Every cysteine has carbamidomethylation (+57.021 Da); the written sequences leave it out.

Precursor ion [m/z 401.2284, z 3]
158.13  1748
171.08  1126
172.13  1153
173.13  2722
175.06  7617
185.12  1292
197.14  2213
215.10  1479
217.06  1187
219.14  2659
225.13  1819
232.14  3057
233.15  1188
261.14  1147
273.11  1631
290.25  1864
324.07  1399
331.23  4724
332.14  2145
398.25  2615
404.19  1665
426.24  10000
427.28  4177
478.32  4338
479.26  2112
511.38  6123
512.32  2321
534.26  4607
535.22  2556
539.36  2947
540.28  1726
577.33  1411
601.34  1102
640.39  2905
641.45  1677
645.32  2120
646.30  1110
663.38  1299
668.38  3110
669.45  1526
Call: RLVGLEMLDR (firm, 99%)
Intensity explained: 37% | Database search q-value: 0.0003 | Organism: Trichodesmium erythraeum | Order not shown by the fragments: R1-V3, M7-L8
Peak assignments:
158.13  1748 <none>
171.08  1126 <none>
172.13  1153 <none>
173.13  2722 <none>
175.06  7617 <y1>
185.12  1292 <b3²⁺>
197.14  2213 <none>
215.10  1479 <none>
217.06  1187 <none>
219.14  2659 <none>
225.13  1819 <none>
232.14  3057 <none>
233.15  1188 <none>
261.14  1147 <none>
273.11  1631 <y2-NH3>
290.25  1864 <y2>
324.07  1399 <none>
331.23  4724 <none>
332.14  2145 <none>
398.25  2615 <a4>
404.19  1665 <none>
426.24  10000 <b4>
427.28  4177 <none>
478.32  4338 <none>
479.26  2112 <none>
511.38  6123 <none>
512.32  2321 <none>
534.26  4607 <y4>
535.22  2556 <none>
539.36  2947 <b5>
540.28  1726 <none>
577.33  1411 <none>
601.34  1102 <none>
640.39  2905 <none>
641.45  1677 <none>
645.32  2120 <none>
646.30  1110 <none>
663.38  1299 <y5>
668.38  3110 <b6>
669.45  1526 <b6 isotope>

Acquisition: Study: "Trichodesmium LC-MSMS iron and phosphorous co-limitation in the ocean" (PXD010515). Organism of origin: Trichodesmium erythraeum IMS101. Sample details: strain: IMS101. The enzyme used for digestion was trypsin. Spectra from Orbitrap Fusion. MS2 resolution: low (0.5 m/z tolerance).